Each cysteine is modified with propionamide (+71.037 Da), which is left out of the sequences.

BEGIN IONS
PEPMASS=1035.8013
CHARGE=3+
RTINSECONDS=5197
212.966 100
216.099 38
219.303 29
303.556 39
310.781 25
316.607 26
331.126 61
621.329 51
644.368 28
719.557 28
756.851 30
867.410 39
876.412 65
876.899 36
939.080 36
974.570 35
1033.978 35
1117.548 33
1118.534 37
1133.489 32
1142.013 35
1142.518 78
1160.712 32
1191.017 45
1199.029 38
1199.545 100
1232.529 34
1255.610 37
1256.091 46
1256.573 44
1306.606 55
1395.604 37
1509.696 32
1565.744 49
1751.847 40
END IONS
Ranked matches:
#1 DTNYTLN(deam)TDSLDWGLYDHLMDFLADR (confidence 75%)
Measured neutral mass: 3104.382 Da
Ions assigned:
  621.329 y5+
  867.410 y7+
  1117.548 y9+
  1565.744 y13+
  1751.847 y14+
  876.412 y14++
  1033.978 y17++
  1142.013 y19++
  1199.545 y20++
  1256.091 y21++
  1306.606 y22++
  331.126 b3+
  1133.489 y19-NH3++
  1191.017 y20-NH3++
  216.099 int. TN
  1142.518 y19++ 13C

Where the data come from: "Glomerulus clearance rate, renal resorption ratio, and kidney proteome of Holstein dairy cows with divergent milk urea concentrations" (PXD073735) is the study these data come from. Sample: Bos taurus. Conditions of this sample: strain: German Holstein; material: kidney cortex and medulla; medium: total mixed ration, 15% crude protein. Digestion: trypsin. MS used: Q Exactive HF.